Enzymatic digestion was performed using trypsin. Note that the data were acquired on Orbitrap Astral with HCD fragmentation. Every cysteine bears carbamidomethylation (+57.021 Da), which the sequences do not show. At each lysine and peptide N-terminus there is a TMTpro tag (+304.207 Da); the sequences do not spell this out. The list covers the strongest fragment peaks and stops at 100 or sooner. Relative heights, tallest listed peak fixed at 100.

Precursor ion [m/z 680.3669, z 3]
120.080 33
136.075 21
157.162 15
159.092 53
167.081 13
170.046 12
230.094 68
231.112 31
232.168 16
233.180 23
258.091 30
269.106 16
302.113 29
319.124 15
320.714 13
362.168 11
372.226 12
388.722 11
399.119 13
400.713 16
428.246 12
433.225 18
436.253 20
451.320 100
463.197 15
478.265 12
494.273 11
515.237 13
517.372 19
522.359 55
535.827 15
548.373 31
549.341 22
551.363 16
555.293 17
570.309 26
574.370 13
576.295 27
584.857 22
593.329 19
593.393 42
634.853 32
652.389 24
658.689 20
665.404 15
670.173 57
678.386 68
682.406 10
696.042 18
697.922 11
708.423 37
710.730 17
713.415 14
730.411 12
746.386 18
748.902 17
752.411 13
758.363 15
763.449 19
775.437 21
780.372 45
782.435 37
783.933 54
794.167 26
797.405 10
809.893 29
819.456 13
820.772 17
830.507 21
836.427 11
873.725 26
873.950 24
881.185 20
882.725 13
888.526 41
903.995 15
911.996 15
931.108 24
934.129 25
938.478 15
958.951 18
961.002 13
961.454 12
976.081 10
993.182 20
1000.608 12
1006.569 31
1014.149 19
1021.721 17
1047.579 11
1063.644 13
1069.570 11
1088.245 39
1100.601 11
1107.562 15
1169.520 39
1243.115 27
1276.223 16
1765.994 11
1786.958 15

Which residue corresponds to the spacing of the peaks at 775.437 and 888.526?
The step is 113.089; leucine or isoleucine (L/I) has residue mass 113.084 and matches it.

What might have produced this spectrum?
MLEPLPCWDAAK, 99%

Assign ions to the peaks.
159.092 = imm. W, 436.253 = b(1), 451.320 = y(1), 522.359 = y(2), 549.341 = b(2), 576.295 = y(7)^2, 593.393 = y(3), 678.386 = b(3), 708.423 = y(4), 775.437 = b(4), 888.526 = b(5)

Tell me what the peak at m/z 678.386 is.
You are looking at b(3) at m/z 678.386, which corresponds to the first 3 residues (MLE), charge 1+.

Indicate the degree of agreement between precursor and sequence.
The mass error is -4.3 ppm, as the calculated m/z is 680.3698.

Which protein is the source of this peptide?
Inositol-trisphosphate 3-kinase B (ITPKB, P27987), residues 475 to 486.

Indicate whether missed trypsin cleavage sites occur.
The peptide contains none.